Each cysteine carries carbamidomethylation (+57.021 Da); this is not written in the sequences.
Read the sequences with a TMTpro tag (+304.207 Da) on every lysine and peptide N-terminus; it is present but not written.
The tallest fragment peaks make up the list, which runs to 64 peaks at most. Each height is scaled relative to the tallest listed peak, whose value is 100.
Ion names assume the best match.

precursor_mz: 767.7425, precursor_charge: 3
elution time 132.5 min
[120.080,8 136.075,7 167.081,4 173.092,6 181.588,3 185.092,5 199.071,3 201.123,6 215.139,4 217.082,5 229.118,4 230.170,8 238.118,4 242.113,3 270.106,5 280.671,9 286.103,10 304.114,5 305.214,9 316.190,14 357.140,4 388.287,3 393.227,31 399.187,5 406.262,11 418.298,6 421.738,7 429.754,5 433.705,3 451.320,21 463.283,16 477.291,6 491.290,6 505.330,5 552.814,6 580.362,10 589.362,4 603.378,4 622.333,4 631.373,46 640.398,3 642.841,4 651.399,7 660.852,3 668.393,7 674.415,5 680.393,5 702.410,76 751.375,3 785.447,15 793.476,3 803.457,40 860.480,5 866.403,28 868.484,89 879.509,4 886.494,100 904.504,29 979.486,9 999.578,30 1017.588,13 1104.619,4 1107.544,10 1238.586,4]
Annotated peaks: 451.32 = y1 | 580.36 = y2 | 651.40 = y3 | 879.51 = y5 | 491.29 = b1 | 622.33 = b2 | 751.38 = b3 | 866.40 = b4 | 979.49 = b5 | 1107.54 = b6 | 1238.59 = b7 | 305.21 = cleaved tag
Candidates:
- WMEDIQMAIDLAEK	90%
Monoisotopic mass: 2300.2042 Da; Precursor error: +0.7 ppm; Explained intensity: 14%; Bond coverage: 11 of 13; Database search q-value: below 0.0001; Source protein: FERM, ARHGEF and pleckstrin domain-containing protein 1 (Farp1, F8VPU2); Position in protein: 850-863; Protein's organism: Mus musculus; Precursor neutral mass: 2300.206 Da

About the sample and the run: Organism: Mus musculus. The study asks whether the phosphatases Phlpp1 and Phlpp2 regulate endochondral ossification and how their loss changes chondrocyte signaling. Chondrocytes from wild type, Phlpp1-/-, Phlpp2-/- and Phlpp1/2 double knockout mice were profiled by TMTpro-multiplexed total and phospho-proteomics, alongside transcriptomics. Conditions of this sample: material: chondrocytes; extract: total protein (unenriched); fraction: 05. The proteins had been digested by trypsin. Data were collected on Orbitrap Fusion Lumos.